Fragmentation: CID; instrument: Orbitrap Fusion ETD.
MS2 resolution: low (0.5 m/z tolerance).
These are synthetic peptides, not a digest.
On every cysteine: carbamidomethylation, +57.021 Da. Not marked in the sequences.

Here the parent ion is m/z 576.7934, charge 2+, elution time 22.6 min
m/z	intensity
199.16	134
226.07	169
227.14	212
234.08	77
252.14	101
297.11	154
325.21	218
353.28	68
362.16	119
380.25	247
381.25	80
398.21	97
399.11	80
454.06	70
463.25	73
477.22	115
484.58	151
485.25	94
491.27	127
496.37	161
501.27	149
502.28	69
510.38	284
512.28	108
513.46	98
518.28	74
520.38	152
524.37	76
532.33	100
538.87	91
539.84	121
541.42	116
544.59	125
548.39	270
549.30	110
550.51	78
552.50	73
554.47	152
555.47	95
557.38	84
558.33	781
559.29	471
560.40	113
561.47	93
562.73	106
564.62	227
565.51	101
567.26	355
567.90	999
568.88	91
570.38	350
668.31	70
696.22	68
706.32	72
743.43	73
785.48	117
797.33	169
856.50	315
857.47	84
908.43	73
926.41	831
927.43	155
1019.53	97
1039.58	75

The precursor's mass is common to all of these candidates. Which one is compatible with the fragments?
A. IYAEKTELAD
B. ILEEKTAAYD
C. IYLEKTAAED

B, ILEEKTAAYD. Counting the matched b and y ions gives 8 for A, 15 for B and 4 for C.

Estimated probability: 0.99
Fragment matches: [(297.11, "y2"), (668.31, "y6"), (797.33, "y7"), (926.41, "y8"), (1039.58, "y9"), (520.38, "y9++"), (227.14, "b2"), (485.25, "b4"), (785.48, "b7"), (856.50, "b8"), (1019.53, "b9"), (510.38, "b9++"), (908.43, "y8-H2O"), (199.16, "a2"), (567.90, "prec-H2O++"), (857.47, "b8 isotope"), (927.43, "y8 isotope")]